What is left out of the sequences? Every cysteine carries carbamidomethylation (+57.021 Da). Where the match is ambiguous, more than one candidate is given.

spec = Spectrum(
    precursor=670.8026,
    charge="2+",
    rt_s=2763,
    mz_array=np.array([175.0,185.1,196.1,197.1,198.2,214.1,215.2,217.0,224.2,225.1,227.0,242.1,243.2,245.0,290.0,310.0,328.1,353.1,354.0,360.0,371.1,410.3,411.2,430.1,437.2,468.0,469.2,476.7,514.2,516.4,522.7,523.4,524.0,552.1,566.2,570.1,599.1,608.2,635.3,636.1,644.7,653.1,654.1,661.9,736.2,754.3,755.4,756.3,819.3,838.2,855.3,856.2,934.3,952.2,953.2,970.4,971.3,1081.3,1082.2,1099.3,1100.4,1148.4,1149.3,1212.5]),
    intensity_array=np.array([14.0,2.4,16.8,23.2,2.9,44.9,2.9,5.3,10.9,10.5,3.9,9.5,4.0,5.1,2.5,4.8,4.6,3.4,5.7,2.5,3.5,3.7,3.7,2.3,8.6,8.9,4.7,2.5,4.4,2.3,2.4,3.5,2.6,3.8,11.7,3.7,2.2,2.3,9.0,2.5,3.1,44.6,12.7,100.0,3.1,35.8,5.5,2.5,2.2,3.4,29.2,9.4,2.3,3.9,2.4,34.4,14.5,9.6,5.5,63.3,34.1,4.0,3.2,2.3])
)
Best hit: QIEDTTSEFDR [confident]
Elemental formula: C55H85N15O24 | Precursor mass error: +1.1 ppm | Share of listed intensity explained: 78% | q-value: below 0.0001 | Precursor neutral mass: 1339.591 Da
Annotation:
m/z 175.0: y1
m/z 214.1: a2
m/z 224.2: b2-H2O
m/z 242.1: b2
m/z 290.0: y2
m/z 353.1: b3-H2O
m/z 354.0: b3-NH3
m/z 371.1: b3
m/z 437.2: y3
m/z 468.0: b4-H2O
m/z 566.2: y4
m/z 570.1: b5-NH3
m/z 635.3: y5-H2O
m/z 653.1: y5
m/z 654.1: y5 M+1
m/z 661.9: precursor-H2O^2
m/z 736.2: y6-H2O
m/z 754.3: y6
m/z 755.4: y6 M+1
m/z 855.3: y7
m/z 856.2: y7 M+1
m/z 952.2: y8-H2O
m/z 970.4: y8
m/z 971.3: y8 M+1
m/z 1081.3: y9-H2O
m/z 1082.2: y9-H2O M+1
m/z 1099.3: y9
m/z 1100.4: y9 M+1
m/z 1148.4: b10-H2O
m/z 1212.5: y10

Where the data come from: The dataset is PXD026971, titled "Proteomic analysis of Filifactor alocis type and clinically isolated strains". The sample was taken from Filifactor alocis. Peptides were produced with trypsin as the protease. Setup: Orbitrap Fusion, HCD. Expect fragment mass errors of up to 0.5 m/z.